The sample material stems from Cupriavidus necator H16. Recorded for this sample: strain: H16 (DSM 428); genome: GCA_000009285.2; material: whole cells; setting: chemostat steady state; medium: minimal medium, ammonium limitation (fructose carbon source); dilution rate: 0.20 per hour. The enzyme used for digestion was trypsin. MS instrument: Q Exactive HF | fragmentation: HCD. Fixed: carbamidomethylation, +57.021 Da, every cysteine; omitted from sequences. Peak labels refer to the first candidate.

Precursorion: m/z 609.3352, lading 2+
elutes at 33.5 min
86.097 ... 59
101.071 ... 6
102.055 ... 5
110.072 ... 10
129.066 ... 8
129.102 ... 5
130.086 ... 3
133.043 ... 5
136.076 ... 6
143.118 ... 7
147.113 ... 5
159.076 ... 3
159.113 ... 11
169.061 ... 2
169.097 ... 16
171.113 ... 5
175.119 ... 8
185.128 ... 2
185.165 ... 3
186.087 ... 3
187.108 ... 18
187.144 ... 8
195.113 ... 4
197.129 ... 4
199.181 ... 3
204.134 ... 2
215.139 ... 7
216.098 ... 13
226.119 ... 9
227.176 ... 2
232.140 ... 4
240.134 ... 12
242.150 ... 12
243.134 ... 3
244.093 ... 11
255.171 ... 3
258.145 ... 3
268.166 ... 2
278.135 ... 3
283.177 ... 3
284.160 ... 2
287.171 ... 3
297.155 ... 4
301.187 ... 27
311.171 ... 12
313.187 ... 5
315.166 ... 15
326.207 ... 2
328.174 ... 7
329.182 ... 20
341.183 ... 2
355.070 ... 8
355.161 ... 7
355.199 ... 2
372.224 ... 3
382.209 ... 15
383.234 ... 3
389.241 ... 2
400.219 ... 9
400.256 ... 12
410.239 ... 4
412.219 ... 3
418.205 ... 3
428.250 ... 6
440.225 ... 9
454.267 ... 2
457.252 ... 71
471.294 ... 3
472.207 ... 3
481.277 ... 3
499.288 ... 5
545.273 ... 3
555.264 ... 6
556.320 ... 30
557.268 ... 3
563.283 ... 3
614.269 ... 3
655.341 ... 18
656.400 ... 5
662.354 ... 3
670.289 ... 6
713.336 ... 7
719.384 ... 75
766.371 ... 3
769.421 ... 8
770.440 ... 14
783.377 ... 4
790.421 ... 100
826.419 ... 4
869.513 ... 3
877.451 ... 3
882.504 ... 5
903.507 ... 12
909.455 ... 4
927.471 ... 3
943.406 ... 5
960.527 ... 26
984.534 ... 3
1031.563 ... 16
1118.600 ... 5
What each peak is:
175.119	y1
232.140	y2
457.252	y4
556.320	y5
719.384	y6
790.421	y7
903.507	y8
960.527	y9
1031.563	y10
1118.600	y11
187.108	b2
258.145	b3
315.166	b4
428.250	b5
499.288	b6
662.354	b7
440.225	y4-NH3
169.097	b2-H2O
240.134	b3-H2O
297.155	b4-H2O
410.239	b5-H2O
481.277	b6-H2O
159.113	a2
287.171	a4
400.256	a5
471.294	a6
129.066	internal-AG
143.118	internal-GL-CO
159.076	internal-SA
171.113	internal-GL
185.128	internal-LA
197.129	internal-VP
216.098	internal-SAG
226.119	internal-PQ
242.150	internal-AGL
313.187	internal-AGLA
329.182	internal-SAGL
382.209	internal-VPQG
86.097	imm(L/I)
101.071	imm(Q)
136.076	imm(Y)
Shortlist:
1. VSAGLAYVPQGR (99%)
Modified residues: none | Chemical formula: C54H88N16O16 | Calculated monoisotopic mass: 1216.6564 Da | Share of listed intensity explained: 68% | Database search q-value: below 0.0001 | Source protein: ABC-type transporter, ATPase component: HAAT family (urtE, Q0KCQ1) | Precursor neutral mass: 1216.656 Da
Another precursor seems to contribute: GQYGHAVITLEPQEPGK/3 at m/z 608.65, with y1 147.113, b2 186.087, y2 204.134, y3 301.187, b6 614.269, y6 655.341, b7 713.336, b8 826.419, b9 927.471